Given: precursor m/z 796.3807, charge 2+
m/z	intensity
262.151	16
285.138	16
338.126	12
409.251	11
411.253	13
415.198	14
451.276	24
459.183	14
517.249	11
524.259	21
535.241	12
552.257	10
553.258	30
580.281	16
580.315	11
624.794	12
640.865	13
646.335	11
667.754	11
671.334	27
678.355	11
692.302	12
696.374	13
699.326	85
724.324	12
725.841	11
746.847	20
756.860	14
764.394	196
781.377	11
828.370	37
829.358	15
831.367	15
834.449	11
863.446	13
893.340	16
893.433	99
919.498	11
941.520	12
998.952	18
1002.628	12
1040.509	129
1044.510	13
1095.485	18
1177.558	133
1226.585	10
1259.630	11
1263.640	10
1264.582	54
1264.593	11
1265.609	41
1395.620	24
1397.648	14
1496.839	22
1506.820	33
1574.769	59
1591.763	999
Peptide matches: {"(+26)-VAMSHFEPSEYIR": "40%"}
Observed mass: 1590.747 Da
Annotation:
  415.198 b4
  524.259 a5
  552.257 b5
  580.281 y9-H2O++
  580.315 y4
  671.334 a6
  699.326 b6
  764.394 y6
  828.370 b7
  893.433 y7
  1040.509 y8
  1177.558 y9
  1264.593 y10
  1395.620 y11

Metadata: The analysed material came from Mus musculus. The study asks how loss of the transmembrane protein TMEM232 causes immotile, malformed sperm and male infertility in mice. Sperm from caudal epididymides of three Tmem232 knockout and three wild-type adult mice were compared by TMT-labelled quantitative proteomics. Conditions of this sample: material: sperm from caudal epididymis; time: 8 weeks old; multiplexed genotypes: Tmem232 knockout and wild type. Digestion enzyme: trypsin. Mass spectrometer used: timsTOF Pro. The software merged each recognised isotope cluster into one peak at charge 1.